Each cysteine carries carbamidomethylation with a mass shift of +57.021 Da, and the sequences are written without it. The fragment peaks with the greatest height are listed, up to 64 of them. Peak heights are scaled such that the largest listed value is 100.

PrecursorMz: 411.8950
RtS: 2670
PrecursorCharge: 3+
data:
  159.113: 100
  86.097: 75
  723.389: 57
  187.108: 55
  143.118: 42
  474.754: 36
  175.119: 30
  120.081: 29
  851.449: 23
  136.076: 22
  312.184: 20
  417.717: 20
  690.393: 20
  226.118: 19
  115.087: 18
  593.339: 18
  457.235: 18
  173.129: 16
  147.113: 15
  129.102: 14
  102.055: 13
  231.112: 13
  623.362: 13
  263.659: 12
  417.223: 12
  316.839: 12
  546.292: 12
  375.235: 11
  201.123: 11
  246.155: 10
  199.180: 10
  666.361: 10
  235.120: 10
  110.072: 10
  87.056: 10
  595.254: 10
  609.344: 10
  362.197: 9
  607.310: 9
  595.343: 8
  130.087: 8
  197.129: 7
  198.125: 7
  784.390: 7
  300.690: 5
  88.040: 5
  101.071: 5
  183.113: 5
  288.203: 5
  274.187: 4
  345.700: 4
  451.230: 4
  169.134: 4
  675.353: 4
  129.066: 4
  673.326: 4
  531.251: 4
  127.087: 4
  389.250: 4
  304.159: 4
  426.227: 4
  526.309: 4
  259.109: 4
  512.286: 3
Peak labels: {"86.097": "immonium L/I", "101.071": "immonium Q", "110.072": "immonium H", "159.113": "a2", "169.134": "internal-VP-CO", "173.129": "internal-SL-CO", "175.119": "y1", "183.113": "internal-SL-H2O", "187.108": "b2", "197.129": "internal-VP", "198.125": "internal-PQ-CO", "201.123": "internal-SL", "226.118": "internal-PQ", "235.120": "internal-PH", "288.203": "y2", "316.839": "y9³⁺", "362.197": "y7²⁺", "375.235": "y3", "417.223": "y8-H2O²⁺", "417.717": "y8-NH3²⁺", "426.227": "y8²⁺", "474.754": "y9²⁺", "609.344": "y5", "666.361": "y6", "723.389": "y7", "851.449": "y8"}
Likeliest peptide: SVVPQGGPHSLR [almost certain, 99%]
Monoisotopic mass: 1232.6626 Da
Mass error: +0.5 ppm
Explained intensity: 58%
Cleavages seen: 9 of 11
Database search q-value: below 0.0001
Protein match: Basement membrane-specific heparan sulfate proteoglycan core protein (Hspg2, Q05793)
Neutral mass: 1232.663 Da
Stretches of unproven order: S1-V2, P8-H9

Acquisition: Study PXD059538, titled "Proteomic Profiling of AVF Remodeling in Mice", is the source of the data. Sample source (organism): Mus musculus. Recorded for this sample: material: inferior vena cava tissue; time: postoperative day 7. For digestion, trypsin was used. Data were collected on Q Exactive HF.